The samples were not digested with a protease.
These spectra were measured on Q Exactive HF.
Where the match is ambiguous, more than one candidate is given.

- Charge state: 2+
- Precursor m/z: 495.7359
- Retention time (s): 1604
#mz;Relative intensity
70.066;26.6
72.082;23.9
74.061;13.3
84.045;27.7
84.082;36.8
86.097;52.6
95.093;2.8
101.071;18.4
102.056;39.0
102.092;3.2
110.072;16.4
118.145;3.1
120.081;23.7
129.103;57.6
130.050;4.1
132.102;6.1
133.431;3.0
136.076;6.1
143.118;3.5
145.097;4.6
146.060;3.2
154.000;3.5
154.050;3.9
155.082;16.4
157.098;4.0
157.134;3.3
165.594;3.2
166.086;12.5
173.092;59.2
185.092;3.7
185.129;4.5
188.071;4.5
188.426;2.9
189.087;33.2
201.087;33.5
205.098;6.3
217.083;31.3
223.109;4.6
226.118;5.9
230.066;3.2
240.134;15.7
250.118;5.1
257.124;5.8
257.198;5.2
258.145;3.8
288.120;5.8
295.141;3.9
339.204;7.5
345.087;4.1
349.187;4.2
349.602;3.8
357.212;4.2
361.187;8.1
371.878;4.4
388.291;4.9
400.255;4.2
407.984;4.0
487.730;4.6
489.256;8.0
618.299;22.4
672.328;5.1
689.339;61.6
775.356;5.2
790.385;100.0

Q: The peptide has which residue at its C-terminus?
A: Tryptophan, symbol W.

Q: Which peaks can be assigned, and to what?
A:
- 74.061: immonium T
- 84.045: immonium E-H2O
- 102.056: immonium E
- 173.092: a_2
- 201.087: b_2
- 205.098: y_1
- 489.256: y_4
- 618.299: y_5
- 689.339: y_6
- 790.385: y_7

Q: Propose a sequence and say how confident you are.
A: AETAERAGW
How sure: high

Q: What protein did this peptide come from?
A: Interferon regulatory factor 7 (IRF7, Q92985), residues 83 to 91.

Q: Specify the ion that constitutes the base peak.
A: The ion observed at m/z 790.385 is y_7. It represents the last 7 residues (TAERAGW), charge 1+.

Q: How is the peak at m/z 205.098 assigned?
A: The peak at m/z 205.098 is y_1: the last residue (W), charge 1+.